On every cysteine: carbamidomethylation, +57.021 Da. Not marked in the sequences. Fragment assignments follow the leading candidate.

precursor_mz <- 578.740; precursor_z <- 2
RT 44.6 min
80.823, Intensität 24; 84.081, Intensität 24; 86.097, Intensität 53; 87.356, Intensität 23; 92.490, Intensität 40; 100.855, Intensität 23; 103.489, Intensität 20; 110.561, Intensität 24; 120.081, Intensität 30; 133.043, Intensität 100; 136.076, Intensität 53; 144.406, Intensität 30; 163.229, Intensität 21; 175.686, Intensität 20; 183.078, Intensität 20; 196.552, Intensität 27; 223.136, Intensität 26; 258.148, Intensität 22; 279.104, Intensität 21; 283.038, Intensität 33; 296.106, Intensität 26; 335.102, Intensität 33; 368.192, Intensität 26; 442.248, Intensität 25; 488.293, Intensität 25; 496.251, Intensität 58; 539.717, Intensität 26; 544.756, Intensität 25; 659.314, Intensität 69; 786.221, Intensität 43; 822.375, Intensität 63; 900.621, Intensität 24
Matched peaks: {"496.251": "y(4)", "659.314": "y(5) +Y", "822.375": "y(6) +Y", "335.102": "b(3) +SSC", "120.081": "Imm-F", "133.043": "Imm-C(cam)", "136.076": "Imm-Y"}
Rank 1: SSCYYFSSR (confidence 90%)
Modifications: only the fixed ones; Chemical formula: C50H69N13O17S; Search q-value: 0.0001; Protein: C-type lectin domain family 4 member M-like (LOC115566268, A0A671U6R0); Position in protein: 177-185; Observed mass: 1155.465 Da

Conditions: The sample material stems from Sparus aurata. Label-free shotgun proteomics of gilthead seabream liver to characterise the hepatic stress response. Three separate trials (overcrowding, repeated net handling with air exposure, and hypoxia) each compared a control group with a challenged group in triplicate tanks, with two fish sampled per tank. Experimental condition: material: liver; trial: net handling; time: 45 days. Enzyme: trypsin. MS instrument: Q Exactive.